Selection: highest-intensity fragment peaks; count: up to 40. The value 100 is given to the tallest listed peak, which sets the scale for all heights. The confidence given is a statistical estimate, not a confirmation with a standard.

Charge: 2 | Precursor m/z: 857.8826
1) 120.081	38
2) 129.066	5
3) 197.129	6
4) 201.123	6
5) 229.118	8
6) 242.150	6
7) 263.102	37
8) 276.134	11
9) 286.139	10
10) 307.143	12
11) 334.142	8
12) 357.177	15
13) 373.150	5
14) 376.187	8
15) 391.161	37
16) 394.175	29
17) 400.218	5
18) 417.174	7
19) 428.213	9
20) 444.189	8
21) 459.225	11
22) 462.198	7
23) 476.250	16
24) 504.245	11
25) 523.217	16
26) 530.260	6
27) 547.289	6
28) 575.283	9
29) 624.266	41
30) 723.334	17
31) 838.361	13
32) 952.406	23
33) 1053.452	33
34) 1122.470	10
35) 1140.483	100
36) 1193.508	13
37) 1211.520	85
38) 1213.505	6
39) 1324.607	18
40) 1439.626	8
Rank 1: GAFDLASTNDVTESC[Carbamidomethyl]K [0.99]
Modified residues: carbamidomethylation on C15
Elemental formula: C70H111N19O29S
Precursor mass error: -0.5 ppm
Matched intensity: 87%
Neutral mass: 1713.751 Da
Annotation:
120.08: immonium F
129.07: b2
201.12: VT internal
229.12: DL internal
263.10: FD internal
276.13: b3
307.14: y2
334.14: AFD internal
373.15: b4-H2O
376.19: FDL internal
391.16: b4
394.18: y3
476.25: a5
504.25: b5
523.22: y4
547.29: a6
575.28: b6
624.27: y5
723.33: y6
838.36: y7
952.41: y8
1053.45: y9
1122.47: y10-H2O
1140.48: y10
1193.51: y11-H2O
1211.52: y11
1324.61: y12
1439.63: y13

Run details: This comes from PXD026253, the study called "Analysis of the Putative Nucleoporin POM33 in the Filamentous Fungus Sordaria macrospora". The sample was prepared from Sordaria macrospora. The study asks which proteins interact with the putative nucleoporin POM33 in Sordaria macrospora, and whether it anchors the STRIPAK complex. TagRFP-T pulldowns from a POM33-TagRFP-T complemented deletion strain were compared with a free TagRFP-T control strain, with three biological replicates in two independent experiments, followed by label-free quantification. Recorded for this sample: material: mycelium; medium: biomalt maize medium (BMM), liquid; time: 3 days growth; extract: anti-TagRFP-T pulldown, in-gel tryptic digest. Cleavage enzyme: trypsin. Instrument = Q Exactive HF. Charge deconvolution was applied to those fragments whose charge was readable.